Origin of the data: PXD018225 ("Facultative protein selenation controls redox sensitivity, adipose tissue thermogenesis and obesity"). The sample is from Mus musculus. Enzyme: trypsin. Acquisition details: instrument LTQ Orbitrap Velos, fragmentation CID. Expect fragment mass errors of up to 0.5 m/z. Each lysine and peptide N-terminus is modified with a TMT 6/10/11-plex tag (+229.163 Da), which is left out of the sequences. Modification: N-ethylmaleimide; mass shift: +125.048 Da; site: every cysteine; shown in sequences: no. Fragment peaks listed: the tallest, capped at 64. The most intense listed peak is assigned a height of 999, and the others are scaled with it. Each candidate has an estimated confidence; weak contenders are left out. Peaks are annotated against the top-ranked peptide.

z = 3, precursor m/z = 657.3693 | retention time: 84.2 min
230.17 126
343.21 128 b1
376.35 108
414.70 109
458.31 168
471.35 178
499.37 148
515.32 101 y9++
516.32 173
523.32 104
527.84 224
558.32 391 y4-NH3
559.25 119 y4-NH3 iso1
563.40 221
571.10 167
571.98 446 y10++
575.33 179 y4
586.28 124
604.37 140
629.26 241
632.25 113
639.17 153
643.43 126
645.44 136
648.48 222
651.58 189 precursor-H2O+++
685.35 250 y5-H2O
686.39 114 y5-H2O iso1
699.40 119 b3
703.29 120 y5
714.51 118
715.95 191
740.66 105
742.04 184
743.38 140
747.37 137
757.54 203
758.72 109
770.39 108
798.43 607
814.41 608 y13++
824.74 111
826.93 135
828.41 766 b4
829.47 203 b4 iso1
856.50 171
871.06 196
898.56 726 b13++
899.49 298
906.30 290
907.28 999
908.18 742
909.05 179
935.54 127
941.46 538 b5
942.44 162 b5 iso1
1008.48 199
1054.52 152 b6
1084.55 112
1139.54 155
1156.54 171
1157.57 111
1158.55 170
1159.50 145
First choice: ICQELIAAAQPFRR - high
Elemental formula: C85[13C]4H145N24[15N]O23S
Theoretical neutral mass: 1969.0770 Da
Intensity explained: 37%
Bonds covered: 8 of 13
Protein: Threonine--tRNA ligase, mitochondrial (Tars2, Q3UQ84)
Protein positions: 189-202
Organism: Mus musculus
Precursor neutral mass: 1969.086 Da